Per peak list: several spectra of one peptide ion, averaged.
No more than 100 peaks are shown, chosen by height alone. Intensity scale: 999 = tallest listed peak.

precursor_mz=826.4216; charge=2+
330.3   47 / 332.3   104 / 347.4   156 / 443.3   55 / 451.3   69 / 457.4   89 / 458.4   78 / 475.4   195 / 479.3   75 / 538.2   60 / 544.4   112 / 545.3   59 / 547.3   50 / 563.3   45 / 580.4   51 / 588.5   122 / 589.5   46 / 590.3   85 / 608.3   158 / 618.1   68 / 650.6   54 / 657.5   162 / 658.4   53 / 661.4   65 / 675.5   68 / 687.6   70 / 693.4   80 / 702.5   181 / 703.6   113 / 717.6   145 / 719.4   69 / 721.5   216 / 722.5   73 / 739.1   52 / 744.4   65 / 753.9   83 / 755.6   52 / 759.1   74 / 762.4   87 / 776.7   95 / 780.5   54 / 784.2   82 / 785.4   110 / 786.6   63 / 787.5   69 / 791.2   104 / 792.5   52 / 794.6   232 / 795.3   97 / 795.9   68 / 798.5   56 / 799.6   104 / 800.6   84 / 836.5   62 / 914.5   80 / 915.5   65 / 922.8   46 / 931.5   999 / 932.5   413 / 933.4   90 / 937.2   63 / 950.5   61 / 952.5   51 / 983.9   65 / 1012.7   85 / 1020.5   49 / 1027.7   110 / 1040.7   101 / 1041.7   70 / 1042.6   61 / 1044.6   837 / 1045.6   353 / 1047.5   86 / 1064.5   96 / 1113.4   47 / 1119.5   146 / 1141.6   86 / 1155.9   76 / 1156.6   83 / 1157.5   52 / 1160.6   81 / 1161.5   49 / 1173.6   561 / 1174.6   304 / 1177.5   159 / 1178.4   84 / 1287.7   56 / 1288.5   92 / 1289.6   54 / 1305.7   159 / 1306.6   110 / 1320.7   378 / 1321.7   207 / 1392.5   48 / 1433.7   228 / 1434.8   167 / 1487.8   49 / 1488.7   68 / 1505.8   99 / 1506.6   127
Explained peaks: 347.4 -> y3 +SLK, 475.4 -> y4 +Q, 588.5 -> y5 +I, 702.5 -> y6 +N, 931.5 -> y8 +DN, 1044.6 -> y9 +L, 1173.6 -> y10 +E, 1320.7 -> y11 +F, 1433.7 -> y12 +L, 717.6 -> y12 2+, 791.2 -> y13 2+ +M[Oxidation], 332.3 -> b3 +AM[Oxidation]L, 479.3 -> b4 +F, 608.3 -> b5 +E, 721.5 -> b6 +L, 836.5 -> b7 +D, 950.5 -> b8 +N, 1064.5 -> b9 +N, 1177.5 -> b10 +I, 1305.7 -> b11 +Q, 1392.5 -> b12 +S, 1505.8 -> b13 +L, 330.3 -> y3-NH3, 798.5 -> y7-H2O, 914.5 -> y8-NH3, 1156.6 -> y10-NH3, 590.3 -> b5-H2O, 1047.5 -> b9-NH3, 1160.6 -> b10-NH3, 1287.7 -> b11-H2O, 1288.5 -> b11-NH3, 1487.8 -> b13-H2O, 1488.7 -> b13-NH3, 451.3 -> a4, 580.4 -> a5, 693.4 -> a6, 457.4 -> y4-H2O or y8-H2O 2+, 589.5 -> y5 M+1, 722.5 -> b6 M+1, 932.5 -> y8 M+1, 1045.6 -> y9 M+1, 1157.5 -> y10-NH3 M+1, 1161.5 -> b10-NH3 M+1, 1174.6 -> y10 M+1, 1178.4 -> b10 M+1, 1289.6 -> b11-NH3 M+1, 1306.6 -> b11 M+1, 1321.7 -> y11 M+1, 1434.8 -> y12 M+1
Best hit: AM[Oxidation]LFELDNNIQSLK
P(correct): 99%
Backbone bonds with an ion: 13 of 13

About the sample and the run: In terms of species, the sample is from Escherichia coli. Fragment ions were generated by CID. Low-resolution MS/MS; allow 0.5 m/z on fragment masses.